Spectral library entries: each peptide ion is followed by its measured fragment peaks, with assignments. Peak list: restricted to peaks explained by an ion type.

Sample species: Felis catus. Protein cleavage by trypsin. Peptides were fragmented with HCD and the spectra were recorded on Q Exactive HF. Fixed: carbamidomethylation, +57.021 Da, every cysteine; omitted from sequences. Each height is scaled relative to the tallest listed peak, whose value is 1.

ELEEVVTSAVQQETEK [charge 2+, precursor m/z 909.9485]
259.093:1.00 <int(EE)>
1120.551:0.82 <y10>
215.139:0.68 <a2>
243.134:0.58 <b2>
1219.616:0.58 <y11>
241.082:0.50 <int(EE-18)>
225.123:0.43 <b2-18>
354.166:0.41 <b3-18>
372.178:0.40 <b3>
1019.500:0.37 <y9>
129.102:0.37 <y1-18>
358.163:0.34 <int(EEV)>
201.123:0.34 <int(VT)>
861.433:0.33 <y7>
501.218:0.33 <b4>
229.117:0.31 <int(EV)>
147.113:0.31 <y1>
932.471:0.31 <y8>
483.210:0.30 <b4-18>
634.306:0.27 <y5>
762.363:0.27 <y6>
340.151:0.26 <int(EEV-18)>
745.334:0.24 <y6-17>
506.248:0.21 <y4>
130.087:0.20 <y1-17>
617.278:0.20 <y5-17>
377.204:0.18 <y3>
171.113:0.17 <int(AV)>
600.283:0.17 <b5>
1318.682:0.17 <y12>
183.113:0.16 <int(VT-18)>
228.135:0.15 <int(VQ)>
258.109:0.15 <int(QE)>
258.145:0.15 <y2-18>
744.348:0.14 <y6-18>
240.099:0.14 <int(QE-18)>
471.249:0.14 <int(LEEV)>
582.273:0.13 <b5-18>
231.097:0.12 <int(ET)>
Conf.: high, 99%

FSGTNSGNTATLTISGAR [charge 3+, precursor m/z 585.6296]
604.342:1.00 <y6>
390.210:0.85 <y4>
503.294:0.56 <y5>
818.474:0.50 <y8>
187.144:0.49 <int(TL-28)>
207.113:0.38 <a2>
717.426:0.36 <y7>
175.119:0.33 <y1>
303.178:0.27 <y3>
235.108:0.25 <b2>
373.185:0.18 <y4-17>
215.139:0.18 <int(TL)>
158.093:0.14 <y1-17>
216.098:0.12 <int(TN)>
286.151:0.11 <y3-17>
800.462:0.10 <y8-18>
871.497:0.09 <y9-18>
889.507:0.09 <y9>
298.178:0.09 <int(TLT-18)>
202.082:0.09 <int(NS)>
217.098:0.08 <b2-18>
360.152:0.08 <int(SGTN)>
274.118:0.07 <b3-18>
198.088:0.06 <int(TN-18)>
229.130:0.06 <y2-17>
273.119:0.06 <int(GTN)>
765.318:0.06 <b8>
848.357:0.06 <b9-18>
145.097:0.06 <int(TA-28)>
972.539:0.05 <y10-18>
145.061:0.05 <int(SG)>
173.092:0.05 <int(TA)>
255.108:0.05 <int(GTN-18)>
197.128:0.05 <int(TL-18)>
699.413:0.05 <y7-18>
259.105:0.05 <int(NSG)>
1143.604:0.04 <y12-18>
316.187:0.04 <int(TLT)>
1020.431:0.04 <b11-18>
159.076:0.04 <int(GT)>
375.165:0.04 <b4-18>
748.293:0.04 <b8-17>
849.341:0.04 <b9-17>
587.319:0.04 <y6-17>
155.081:0.04 <int(TA-18)>
400.734:0.04 <y8-18^2>
172.073:0.04 <int(GN)>
Conf.: high, 99%